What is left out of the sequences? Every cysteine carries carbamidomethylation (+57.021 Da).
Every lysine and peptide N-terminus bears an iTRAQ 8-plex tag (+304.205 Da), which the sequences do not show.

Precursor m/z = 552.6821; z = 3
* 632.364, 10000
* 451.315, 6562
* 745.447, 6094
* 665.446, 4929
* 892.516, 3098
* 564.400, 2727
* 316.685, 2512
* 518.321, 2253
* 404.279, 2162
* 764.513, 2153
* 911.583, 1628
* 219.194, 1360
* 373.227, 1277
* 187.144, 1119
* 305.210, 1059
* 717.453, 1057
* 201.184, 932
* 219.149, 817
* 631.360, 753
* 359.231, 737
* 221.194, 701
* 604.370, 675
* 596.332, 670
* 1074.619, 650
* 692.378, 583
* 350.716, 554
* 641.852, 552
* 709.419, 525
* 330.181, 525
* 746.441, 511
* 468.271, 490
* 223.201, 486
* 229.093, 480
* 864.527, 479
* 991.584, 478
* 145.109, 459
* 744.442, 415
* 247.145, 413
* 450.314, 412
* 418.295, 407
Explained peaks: int(FV-CO) (219.15), int(NN) (229.09), int(FV) (247.15), intact tag (305.21), b1 (404.28), y1 (451.32), b2 (518.32), y2 (564.40), a3 (604.37), b3 (632.36), y3 (665.45), a4 (717.45), b4 (745.45), y4 (764.51), b5 (892.52), y5 (911.58), b6 (991.58), b7-H2O (1074.62)
Likeliest peptide: VNNIFVTIK (0.99)
Modifications: only the fixed ones | Calculated mass: 1655.0232 Da | Precursor mass error: +0.8 ppm | Explained intensity: 74% | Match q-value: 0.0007 | Source protein: H/ACA ribonucleoprotein complex subunit (PTTT1_LOCUS2394, A0A8J9X2L0) | Protein positions: 48-56 | Stretches of unproven order: none

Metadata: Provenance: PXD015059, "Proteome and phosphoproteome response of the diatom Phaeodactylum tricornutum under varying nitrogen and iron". Organism: Phaeodactylum tricornutum. The protease here was trypsin. Mass spectrometer used: LTQ Orbitrap Velos.